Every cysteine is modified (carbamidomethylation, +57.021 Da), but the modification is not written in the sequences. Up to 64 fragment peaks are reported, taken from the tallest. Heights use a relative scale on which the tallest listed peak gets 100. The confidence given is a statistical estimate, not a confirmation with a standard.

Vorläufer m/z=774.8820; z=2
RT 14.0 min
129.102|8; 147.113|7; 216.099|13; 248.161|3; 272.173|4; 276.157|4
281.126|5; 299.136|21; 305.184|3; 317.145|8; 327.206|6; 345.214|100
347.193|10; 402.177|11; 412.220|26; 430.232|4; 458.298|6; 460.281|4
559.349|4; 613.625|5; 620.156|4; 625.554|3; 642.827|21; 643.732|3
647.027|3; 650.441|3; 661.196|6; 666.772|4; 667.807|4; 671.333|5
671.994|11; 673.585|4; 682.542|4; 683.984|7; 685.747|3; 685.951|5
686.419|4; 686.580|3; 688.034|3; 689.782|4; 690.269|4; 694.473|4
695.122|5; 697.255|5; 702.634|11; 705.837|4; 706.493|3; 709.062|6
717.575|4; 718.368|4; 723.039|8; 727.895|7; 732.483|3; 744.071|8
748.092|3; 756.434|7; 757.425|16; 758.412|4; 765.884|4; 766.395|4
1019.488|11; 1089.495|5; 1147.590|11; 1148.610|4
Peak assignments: 129.102 -> y(1)-H2O | 147.113 -> y(1) | 276.157 -> y(2) | 347.193 -> y(3) | 402.177 -> b(3) | 460.281 -> y(4) | 559.349 -> y(5) | 642.827 -> y(11)²⁺ | 765.884 -> precursor-H2O²⁺ | 1019.488 -> y(9) | 1089.495 -> b(9) | 1147.590 -> y(10)
Proposed sequence: TYHKESDEVIAEK 0.99
Chemical formula: C67H105N17O25 | Calculated monoisotopic mass: 1547.7468 Da | Error: +1.7 ppm | Intensity explained: 20% | Cleavages seen: 8 of 12 | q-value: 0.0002

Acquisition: Protein cleavage by trypsin. Peptides were fragmented with HCD and the spectra were recorded on LTQ Orbitrap Elite.